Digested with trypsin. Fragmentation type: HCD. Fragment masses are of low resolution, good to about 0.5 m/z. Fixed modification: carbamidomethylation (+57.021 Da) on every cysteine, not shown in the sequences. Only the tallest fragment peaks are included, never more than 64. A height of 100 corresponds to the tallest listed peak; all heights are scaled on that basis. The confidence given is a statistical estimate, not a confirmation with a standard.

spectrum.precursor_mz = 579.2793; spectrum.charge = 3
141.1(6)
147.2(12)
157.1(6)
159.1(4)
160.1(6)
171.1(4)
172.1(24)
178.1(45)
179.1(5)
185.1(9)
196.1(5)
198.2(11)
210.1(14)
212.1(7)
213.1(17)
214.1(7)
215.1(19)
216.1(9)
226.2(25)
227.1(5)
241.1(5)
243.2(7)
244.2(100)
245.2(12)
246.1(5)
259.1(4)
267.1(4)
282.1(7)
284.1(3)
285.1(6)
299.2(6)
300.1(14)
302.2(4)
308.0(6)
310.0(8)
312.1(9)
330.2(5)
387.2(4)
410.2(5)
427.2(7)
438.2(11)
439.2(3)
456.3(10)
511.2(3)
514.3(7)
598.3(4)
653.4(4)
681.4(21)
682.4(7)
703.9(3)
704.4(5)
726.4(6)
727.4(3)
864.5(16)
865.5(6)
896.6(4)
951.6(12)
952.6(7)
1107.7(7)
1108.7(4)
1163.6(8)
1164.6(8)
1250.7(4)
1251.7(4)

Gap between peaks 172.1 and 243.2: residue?
Between the peaks lies a gap of 71.1, matching alanine (A), for which the residue mass is 71.0.

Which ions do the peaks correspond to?
147.2 [y1 +K], 244.2 [y2 +P], 456.3 [y4 +PD], 681.4 [y6 +PQ], 896.6 [y8 +SK], 1107.7 [y10 +PN], 703.9 [y13^2+ +PDS], 172.1 [b3 +GGG], 243.2 [b4 +A], 330.2 [b5 +S], 427.2 [b6 +P], 726.4 [b9 +DSP], 226.2 [y2-H2O], 438.2 [y4-H2O], 312.1 [b5-H2O], 215.1 [a4], 302.2 [a5], 682.4 [y6 iso1], 727.4 [b9 iso1], 1108.7 [y10 iso1]

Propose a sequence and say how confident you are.
GGGASPDSPNSKPQPDPK (firm)

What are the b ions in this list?
b3, b4, b5, b6 and b9.

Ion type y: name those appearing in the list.
y1, y2, y4, y6, y8, y10 and y13.

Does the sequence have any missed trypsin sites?
Zero.